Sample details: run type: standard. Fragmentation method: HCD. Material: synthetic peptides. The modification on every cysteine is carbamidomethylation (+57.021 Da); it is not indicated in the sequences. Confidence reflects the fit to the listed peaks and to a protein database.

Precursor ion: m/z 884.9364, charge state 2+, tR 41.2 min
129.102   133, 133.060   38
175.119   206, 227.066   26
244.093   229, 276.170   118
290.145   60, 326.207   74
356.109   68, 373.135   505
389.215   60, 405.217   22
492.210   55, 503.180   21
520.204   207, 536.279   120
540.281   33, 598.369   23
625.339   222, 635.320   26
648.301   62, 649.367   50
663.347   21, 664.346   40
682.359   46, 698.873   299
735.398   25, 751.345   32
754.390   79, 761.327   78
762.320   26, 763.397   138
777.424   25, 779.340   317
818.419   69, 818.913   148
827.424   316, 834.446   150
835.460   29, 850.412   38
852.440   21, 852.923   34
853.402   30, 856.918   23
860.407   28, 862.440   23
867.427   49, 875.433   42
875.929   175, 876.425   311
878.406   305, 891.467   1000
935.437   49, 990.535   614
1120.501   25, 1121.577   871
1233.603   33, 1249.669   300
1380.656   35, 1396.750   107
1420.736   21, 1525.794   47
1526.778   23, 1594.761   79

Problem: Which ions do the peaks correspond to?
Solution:
  175.119 y1
  290.145 y2
  389.215 y3
  536.279 y4
  649.367 y5
  777.424 y6
  834.446 y7
  891.467 y8
  990.535 y9
  1121.577 y10
  1249.669 y11
  625.339 y11^2
  1396.750 y12
  698.873 y12^2
  1525.794 y13
  763.397 y13^2
  827.424 y14^2
  244.093 b2
  373.135 b3
  520.204 b4
  648.301 b5
  779.340 b6
  878.406 b7
  935.437 b8
  1120.501 b10
  1233.603 b11
  1380.656 b12
  1594.761 b14
  754.390 y13-18^2
  818.419 y14-18^2
  818.913 y14-17^2
  227.066 b2-17
  356.109 b3-17
  503.180 b4-17
  761.327 b6-18
  492.210 a4
  751.345 a6
  850.412 a7
  875.929 prec-18^2
  876.425 prec-17^2
  276.170 FK internal

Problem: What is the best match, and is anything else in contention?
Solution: DQEFKMVGGQIFVDR [0.99]

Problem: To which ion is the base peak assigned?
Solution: At m/z 891.467: y8, corresponding to the last 8 residues (GGQIFVDR), charge 1+.

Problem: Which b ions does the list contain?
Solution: b2, b3, b4, b5, b6, b7, b8, b10, b11, b12 and b14.